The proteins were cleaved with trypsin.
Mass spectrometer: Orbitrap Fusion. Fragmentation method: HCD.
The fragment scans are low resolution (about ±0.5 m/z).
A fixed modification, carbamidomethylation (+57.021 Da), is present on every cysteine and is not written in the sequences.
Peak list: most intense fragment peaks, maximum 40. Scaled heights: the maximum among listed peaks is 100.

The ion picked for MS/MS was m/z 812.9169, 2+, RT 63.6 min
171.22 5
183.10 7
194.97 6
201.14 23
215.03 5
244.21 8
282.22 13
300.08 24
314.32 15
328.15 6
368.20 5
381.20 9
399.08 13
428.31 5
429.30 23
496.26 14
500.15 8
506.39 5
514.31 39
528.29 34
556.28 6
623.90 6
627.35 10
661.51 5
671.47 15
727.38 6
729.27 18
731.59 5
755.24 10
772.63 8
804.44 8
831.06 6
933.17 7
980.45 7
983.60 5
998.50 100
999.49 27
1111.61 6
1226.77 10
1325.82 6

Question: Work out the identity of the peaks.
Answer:
244.21: y(2)
671.47: y(7)
772.63: y(8)
998.50: y(10)
500.15: y(10)^2
1111.61: y(11)
1226.77: y(12)
1325.82: y(13)
201.14: b(2)
300.08: b(3)
399.08: b(4)
514.31: b(5)
627.35: b(6)
428.31: y(4)-H2O
429.30: y(4)-NH3
980.45: y(10)-H2O
183.10: b(2)-H2O
282.22: b(3)-H2O
381.20: b(4)-H2O
496.26: b(5)-H2O
999.49: y(10)+i

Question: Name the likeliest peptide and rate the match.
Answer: EAVVDIPETPAGAMPK
ID confidence: high

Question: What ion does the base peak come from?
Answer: The annotation at m/z 998.50 is y(10), which stands for the last 10 residues (PETPAGAMPK), charge 1+.